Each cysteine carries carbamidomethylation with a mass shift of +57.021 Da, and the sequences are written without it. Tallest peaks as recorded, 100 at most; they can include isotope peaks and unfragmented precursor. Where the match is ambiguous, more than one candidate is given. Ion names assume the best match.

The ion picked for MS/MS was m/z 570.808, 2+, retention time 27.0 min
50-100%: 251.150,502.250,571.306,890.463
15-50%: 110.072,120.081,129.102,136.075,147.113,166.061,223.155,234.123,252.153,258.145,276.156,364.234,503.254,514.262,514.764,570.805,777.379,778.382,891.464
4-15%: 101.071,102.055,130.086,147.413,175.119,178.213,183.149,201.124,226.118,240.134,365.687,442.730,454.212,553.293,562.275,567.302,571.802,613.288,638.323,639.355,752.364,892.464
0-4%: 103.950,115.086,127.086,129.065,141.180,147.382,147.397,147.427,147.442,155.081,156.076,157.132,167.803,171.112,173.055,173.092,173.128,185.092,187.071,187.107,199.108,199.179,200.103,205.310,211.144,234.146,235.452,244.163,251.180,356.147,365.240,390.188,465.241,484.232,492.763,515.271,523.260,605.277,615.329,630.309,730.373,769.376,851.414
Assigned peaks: 147.113 is y1, 276.156 is y2, 502.250 is y4, 630.309 is y5, 777.379 is y6, 890.463 is y7, 514.262 is y8^2, 251.150 is b2, 364.234 is b3, 639.355 is b5, 129.102 is y1-H2O, 130.086 is y1-NH3, 258.145 is y2-H2O, 613.288 is y5-NH3, 223.155 is a2, 570.805 is p^2, 226.118 is QP internal, 356.147 is PEE internal, 101.071 is immonium Q, 102.055 is immonium E, 110.072 is immonium H, 120.081 is immonium F, 252.153 is b2 13C, 365.240 is b3 13C, 503.254 is y4 13C, 514.764 is y8^2 13C, 515.271 is y8^2 13C2, 778.382 is y6 13C, 891.464 is y7 13C, 892.464 is y7 13C2
Best hit: LHIFQPEEK
Probability: 0.99
Other contenders: nothing close
PTMs: none; Molecular formula: C53H81N13O15; Share of listed intensity explained: 67%; Bonds covered: 7 of 8; Peptide ends: one end was not made by the enzyme; Order taken from the database: P6-E7

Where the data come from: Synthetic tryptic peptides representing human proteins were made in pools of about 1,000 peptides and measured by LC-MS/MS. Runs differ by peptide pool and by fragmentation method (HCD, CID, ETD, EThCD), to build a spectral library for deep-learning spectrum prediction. Recorded for this sample: run type: standard; material: synthetic tryptic peptide pool. Which instrument and fragmentation? Orbitrap Fusion ETD and HCD. The sample consists of synthetic peptides.